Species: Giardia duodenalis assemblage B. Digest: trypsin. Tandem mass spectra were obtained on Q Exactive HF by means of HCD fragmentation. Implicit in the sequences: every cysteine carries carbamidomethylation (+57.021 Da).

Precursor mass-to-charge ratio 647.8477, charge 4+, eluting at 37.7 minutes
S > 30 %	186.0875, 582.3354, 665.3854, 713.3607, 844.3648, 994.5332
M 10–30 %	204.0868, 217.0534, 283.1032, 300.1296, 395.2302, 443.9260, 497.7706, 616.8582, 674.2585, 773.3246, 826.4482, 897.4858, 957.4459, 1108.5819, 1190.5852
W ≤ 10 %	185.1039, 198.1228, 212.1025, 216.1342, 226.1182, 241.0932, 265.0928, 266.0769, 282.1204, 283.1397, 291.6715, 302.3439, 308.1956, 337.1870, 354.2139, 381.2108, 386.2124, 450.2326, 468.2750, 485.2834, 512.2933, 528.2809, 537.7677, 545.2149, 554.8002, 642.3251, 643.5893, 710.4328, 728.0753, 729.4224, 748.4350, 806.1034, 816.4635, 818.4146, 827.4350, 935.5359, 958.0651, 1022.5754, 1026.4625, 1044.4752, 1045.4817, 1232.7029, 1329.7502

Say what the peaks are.
386.2124,y3 +NPR
485.2834,y4 +V
582.3354,y5 +P
291.6715,y5²⁺
710.4328,y6 +K
935.5359,y8 +PQ
468.2750,y8²⁺
1022.5754,y9 +S
1232.7029,y11 +PI
616.8582,y11²⁺
1329.7502,y12 +P
665.3854,y12²⁺
443.9260,y12³⁺
729.4224,y13²⁺ +K
816.4635,y15²⁺ +SS
958.0651,y18²⁺ +VAL
545.2149,b4
674.2585,b5 +E
773.3246,b6 +V
844.3648,b7 +A
957.4459,b8 +L
1044.4752,b9 +S
1026.4625,b9-H2O
818.4146,b15-H2O²⁺
643.5893,precursor-NH3⁴⁺
198.1228,int. PQ-CO
212.1025,int. NP
216.1342,int. SK
226.1182,int. PQ
308.1956,int. PPI
354.2139,int. PQK
395.2302,int. PPIS
1045.4817,b9 iso1

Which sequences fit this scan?
(ac)-MFSHEVALSSKPPISPQKPVNPR (prob. 0.99)

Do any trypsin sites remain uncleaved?
No missed sites.